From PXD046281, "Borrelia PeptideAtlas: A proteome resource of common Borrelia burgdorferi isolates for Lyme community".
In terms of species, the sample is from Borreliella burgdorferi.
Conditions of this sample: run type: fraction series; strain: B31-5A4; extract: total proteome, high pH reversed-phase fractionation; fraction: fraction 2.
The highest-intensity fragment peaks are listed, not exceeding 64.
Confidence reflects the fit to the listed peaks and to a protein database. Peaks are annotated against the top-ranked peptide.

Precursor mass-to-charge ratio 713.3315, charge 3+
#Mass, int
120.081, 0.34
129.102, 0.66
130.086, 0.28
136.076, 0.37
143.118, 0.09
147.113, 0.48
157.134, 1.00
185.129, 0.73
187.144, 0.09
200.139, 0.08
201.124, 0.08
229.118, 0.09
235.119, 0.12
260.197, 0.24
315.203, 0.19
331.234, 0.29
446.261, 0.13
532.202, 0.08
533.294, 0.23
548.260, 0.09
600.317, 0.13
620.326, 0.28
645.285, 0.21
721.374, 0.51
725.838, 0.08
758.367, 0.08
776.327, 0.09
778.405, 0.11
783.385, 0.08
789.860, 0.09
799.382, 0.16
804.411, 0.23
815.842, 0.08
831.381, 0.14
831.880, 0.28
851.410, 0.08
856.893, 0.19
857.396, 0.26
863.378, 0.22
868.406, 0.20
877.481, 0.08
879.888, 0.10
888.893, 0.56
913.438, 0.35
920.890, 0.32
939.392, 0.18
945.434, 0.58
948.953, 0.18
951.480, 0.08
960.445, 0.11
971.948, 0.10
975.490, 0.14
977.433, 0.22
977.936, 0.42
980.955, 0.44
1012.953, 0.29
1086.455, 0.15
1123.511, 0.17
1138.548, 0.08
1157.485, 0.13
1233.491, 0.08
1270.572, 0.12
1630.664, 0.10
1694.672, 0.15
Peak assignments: 120.08 Imm-F, 129.10 y1-H2O, 130.09 y1-NH3, 136.08 Imm-Y, 147.11 y1, 157.13 a2, 185.13 b2, 201.12 int(LD-CO), 229.12 int(LD), 260.20 y2, 331.23 y3, 446.26 y4, 533.29 y5, 620.33 y6, 721.37 y7, 789.86 y13^2, 804.41 y8-CH4SO, 831.38 y14-CH4SO^2, 831.88 y14-CH4SO^2+i, 863.38 y14^2, 868.41 y8, 888.89 y15-CH4SO^2, 920.89 y15^2, 945.43 y16-CH4SO^2, 951.48 y9-CH4SO, 960.45 b8, 977.43 y16^2, 977.94 y16^2+i, 980.96 y17-CH4SO^2, 1012.95 y17^2, 1123.51 b9, 1270.57 b10
First choice: LALDM(+15.99)ERDYFM(+15.99)TSSDALK - 99%
Molecular formula: C91H144N22O33S2
Mass error: +0.9 ppm
Precursor neutral mass: 2136.973 Da